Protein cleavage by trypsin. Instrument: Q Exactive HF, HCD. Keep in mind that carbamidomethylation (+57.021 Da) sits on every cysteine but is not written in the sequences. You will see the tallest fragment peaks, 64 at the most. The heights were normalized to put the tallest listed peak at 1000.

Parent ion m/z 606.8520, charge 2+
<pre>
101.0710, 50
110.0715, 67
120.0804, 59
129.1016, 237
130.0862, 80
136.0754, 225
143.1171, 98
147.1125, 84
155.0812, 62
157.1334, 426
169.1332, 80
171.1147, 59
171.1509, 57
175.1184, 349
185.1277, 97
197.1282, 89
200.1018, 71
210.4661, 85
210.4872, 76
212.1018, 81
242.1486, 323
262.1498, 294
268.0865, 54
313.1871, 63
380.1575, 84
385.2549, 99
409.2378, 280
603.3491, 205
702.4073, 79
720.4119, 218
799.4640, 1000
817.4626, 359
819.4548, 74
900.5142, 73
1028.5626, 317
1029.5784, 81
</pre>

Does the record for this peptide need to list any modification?
No modifications to list.

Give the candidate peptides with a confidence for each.
LAGATPVIVESR
Reliability: 99%
Runners-up: none found

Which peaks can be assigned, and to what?
157.1334: a2, 169.1332: int(PV-28), 175.1184: y1, 185.1277: b2, 197.1282: int(PV), 200.1018: int(AGA), 242.1486: b3, 262.1498: y2, 313.1871: b4, 603.3491: y5, 702.4073: y6, 799.4640: y7, 900.5142: y8, 1028.5626: y10

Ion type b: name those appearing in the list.
b2, b3 and b4.

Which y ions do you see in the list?
y1, y2, y5, y6, y7, y8 and y10.